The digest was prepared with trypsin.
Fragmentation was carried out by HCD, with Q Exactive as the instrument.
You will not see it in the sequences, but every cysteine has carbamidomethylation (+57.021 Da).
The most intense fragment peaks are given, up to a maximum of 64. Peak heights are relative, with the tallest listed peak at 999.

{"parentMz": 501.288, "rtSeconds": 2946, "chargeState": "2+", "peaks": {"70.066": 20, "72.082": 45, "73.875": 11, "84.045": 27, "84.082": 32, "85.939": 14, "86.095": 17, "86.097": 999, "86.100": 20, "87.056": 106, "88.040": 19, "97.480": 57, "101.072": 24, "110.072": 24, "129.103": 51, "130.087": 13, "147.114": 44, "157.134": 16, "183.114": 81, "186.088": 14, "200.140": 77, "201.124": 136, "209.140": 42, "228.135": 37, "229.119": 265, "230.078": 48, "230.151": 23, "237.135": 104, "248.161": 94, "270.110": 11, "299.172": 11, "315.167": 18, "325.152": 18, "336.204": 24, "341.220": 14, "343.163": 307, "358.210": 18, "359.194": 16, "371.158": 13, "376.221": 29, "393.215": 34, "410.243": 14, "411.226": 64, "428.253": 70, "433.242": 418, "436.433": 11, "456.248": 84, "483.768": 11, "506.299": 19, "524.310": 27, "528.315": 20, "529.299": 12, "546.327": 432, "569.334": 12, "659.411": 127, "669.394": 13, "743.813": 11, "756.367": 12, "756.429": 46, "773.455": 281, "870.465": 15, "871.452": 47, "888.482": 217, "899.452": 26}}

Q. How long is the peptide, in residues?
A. Length: 9 residues.

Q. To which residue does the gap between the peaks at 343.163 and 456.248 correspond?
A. Gap of 113.085 observed, consistent with residue mass 113.084 for leucine or isoleucine (L/I).

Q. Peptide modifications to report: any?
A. No, none to report.

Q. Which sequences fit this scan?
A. IDNLVAQTK
Confidence: 99%
Not ruled out: none in contention

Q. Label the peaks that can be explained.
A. 86.10 = imm(L/I); 546.33 = y5; 343.16 = b3; 773.46 = y7; 229.12 = b2; 888.48 = y8; 201.12 = a2; 659.41 = y6; 87.06 = imm(N); 248.16 = y2; 456.25 = b4; 200.14 = int NL-CO; 428.25 = a4; 129.10 = y1-H2O; 230.08 = int DN; 871.45 = y8-NH3; 756.43 = y7-NH3; 72.08 = imm(V); 147.11 = y1; 228.14 = int NL; 84.08 = imm(K-NH3); 376.22 = y3; 84.05 = imm(Q-NH3); 101.07 = imm(Q); 230.15 = y2-H2O; 528.32 = y5-H2O; 88.04 = imm(D); 315.17 = a3; 325.15 = b3-H2O; 358.21 = y3-H2O; 359.19 = y3-NH3; 870.47 = y8-H2O; 130.09 = y1-NH3; 529.30 = y5-NH3; 299.17 = int VAQ

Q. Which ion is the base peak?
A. What appears at m/z 86.097 is imm(L/I), namely the immonium ion of leucine or isoleucine.

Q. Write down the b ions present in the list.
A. b2, b3 and b4.

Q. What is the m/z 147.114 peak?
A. The peak at m/z 147.114 is the ion y1, which here means the last residue (K), charge 1+.